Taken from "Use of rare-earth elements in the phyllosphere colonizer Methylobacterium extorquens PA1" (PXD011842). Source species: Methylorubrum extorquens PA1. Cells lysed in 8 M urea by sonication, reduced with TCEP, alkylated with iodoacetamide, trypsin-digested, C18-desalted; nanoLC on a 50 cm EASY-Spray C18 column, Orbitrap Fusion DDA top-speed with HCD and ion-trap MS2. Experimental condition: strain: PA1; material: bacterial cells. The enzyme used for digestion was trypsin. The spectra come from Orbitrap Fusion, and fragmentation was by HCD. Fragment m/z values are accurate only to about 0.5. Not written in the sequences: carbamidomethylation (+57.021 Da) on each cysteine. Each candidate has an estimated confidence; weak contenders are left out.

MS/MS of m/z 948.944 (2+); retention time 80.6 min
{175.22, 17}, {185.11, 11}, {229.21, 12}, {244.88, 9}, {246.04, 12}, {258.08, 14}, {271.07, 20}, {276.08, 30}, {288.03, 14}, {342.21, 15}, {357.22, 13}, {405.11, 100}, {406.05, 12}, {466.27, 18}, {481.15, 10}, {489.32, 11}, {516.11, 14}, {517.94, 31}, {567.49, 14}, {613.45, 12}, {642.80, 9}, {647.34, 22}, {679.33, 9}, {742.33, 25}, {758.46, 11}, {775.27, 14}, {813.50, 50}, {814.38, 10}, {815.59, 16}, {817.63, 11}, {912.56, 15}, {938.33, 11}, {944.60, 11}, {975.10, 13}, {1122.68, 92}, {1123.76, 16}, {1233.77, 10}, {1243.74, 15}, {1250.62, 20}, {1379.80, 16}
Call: SVEAEMQAEM[Oxidation]PTAFIAR (90%)
Elemental formula: C80H129N21O28S2
Bond coverage: 5 of 16
Observed mass: 1895.873 Da
Peak labels: 175.22 (y1) | 246.04 (y2) | 1122.68 (y10) | 1250.62 (y11) | 516.11 (b5) | 647.34 (b6) | 775.27 (b7) | 229.21 (y2-NH3) | 342.21 (y3-NH3) | 489.32 (y4-NH3) | 288.03 (a3) | 758.46 (y7-NH3 or b7-NH3) | 1123.76 (y10 isotope)